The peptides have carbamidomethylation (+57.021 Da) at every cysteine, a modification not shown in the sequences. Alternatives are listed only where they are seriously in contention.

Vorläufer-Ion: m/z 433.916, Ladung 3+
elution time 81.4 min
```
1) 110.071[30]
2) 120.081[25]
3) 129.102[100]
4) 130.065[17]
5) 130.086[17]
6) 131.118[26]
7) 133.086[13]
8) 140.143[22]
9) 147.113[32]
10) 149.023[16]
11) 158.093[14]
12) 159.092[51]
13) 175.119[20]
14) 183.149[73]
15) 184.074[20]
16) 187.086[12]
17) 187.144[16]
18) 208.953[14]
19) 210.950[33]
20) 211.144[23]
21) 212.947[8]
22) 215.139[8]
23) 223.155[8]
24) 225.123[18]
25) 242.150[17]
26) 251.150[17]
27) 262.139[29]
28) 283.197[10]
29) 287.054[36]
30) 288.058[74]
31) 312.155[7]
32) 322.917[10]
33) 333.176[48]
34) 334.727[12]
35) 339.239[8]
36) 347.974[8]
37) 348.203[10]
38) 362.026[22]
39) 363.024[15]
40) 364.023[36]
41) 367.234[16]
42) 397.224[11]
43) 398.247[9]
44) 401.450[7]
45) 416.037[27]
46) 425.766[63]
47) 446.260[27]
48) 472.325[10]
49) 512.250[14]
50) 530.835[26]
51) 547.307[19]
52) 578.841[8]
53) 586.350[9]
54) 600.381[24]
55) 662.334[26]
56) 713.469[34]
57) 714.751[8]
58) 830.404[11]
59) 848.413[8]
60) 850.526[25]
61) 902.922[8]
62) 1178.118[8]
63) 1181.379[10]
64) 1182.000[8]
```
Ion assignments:
147.113 → y1+ +K
262.139 → y2+ +D
333.176 → y3+ +A
446.260 → y4+ +L
547.307 → y5+ +T
662.334 → y6+ +D
848.413 → y7+ +W
339.239 → b3+ +LKP
129.102 → y1-H2O+
130.086 → y1-NH3+
830.404 → y7-H2O+
159.092 → immonium W
Best match: LKPIWDTLADK
Confidence: very strong, 99%
Chemical formula: C61H98N14O17
Monoisotopic mass: 1298.7234 Da
Bond coverage: 8 of 10
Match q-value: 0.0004
Species: Phaffia rhodozyma
Neutral mass: 1298.726 Da
Stretches of unproven order: L1-P3
Probably co-isolated: LQPIHLQLALR (3+, m/z 434.61): y1+ 175.119, b2+ 242.150, y4+ 472.325, y5+ 600.381, y6+ 713.469, y7+ 850.526

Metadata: Sample organism: Phaffia rhodozyma. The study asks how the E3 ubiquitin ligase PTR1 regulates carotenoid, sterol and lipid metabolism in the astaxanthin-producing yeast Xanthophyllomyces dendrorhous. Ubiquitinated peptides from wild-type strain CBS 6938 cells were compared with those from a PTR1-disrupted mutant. Sample conditions: strain: CBS 6938; material: cells; time: 12 h culture; extract: K-ε-GG ubiquitin remnant peptide enrichment. Digestion protease: trypsin. Acquisition: HCD on Q Exactive HF-X.